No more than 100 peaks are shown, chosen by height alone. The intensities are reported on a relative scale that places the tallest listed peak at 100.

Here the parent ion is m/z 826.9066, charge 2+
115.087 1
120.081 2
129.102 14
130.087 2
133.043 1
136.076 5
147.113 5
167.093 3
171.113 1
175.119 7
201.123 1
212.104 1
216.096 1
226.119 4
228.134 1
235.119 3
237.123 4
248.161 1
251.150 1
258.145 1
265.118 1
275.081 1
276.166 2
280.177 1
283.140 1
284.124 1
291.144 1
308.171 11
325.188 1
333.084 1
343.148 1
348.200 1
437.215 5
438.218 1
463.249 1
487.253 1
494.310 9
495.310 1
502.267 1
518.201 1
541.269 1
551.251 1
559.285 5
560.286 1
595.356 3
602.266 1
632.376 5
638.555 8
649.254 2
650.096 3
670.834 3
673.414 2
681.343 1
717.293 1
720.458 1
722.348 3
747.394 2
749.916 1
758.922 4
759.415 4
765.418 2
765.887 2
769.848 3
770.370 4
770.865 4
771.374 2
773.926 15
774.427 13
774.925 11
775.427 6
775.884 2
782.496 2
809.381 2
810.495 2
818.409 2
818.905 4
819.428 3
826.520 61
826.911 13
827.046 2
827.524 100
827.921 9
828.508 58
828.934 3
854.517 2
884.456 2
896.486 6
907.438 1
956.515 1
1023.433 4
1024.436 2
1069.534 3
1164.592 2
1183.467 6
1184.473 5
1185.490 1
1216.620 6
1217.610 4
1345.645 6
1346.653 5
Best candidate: LH(cam)EFNAHDLSSVAR
Probability: 30%
Not ruled out: (cam)-LHEFNAHDLSSVAR 10%
Precursor neutral mass: 1651.799 Da
Interpreted peaks, assuming the first:
m/z 175.119: y1
m/z 632.376: y6
m/z 747.394: y7
m/z 884.456: y8
m/z 1069.534: y10
m/z 1216.620: y11
m/z 1345.645: y12
m/z 770.370: y13++
m/z 308.171: b2
m/z 437.215: b3
m/z 502.267: y5-NH3
m/z 280.177: a2
m/z 818.409: precursor-NH3++
m/z 826.911: precursor++
m/z 120.081: imm(F)
m/z 438.218: b3 iso1
m/z 770.865: y13++ iso1
m/z 1346.653: y12 iso1

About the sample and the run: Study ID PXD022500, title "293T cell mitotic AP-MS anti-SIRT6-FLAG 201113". The sample material stems from Homo sapiens. Recorded for this sample: strain: HEK293T; material: cells; treatment: paclitaxel (mitotic arrest); time: mitosis; medium: DMEM with 10% fetal bovine serum; extract: anti-FLAG immunoprecipitation, in-gel digest. Digest: trypsin. Mass spectrometer Q Exactive HF, fragmentation HCD.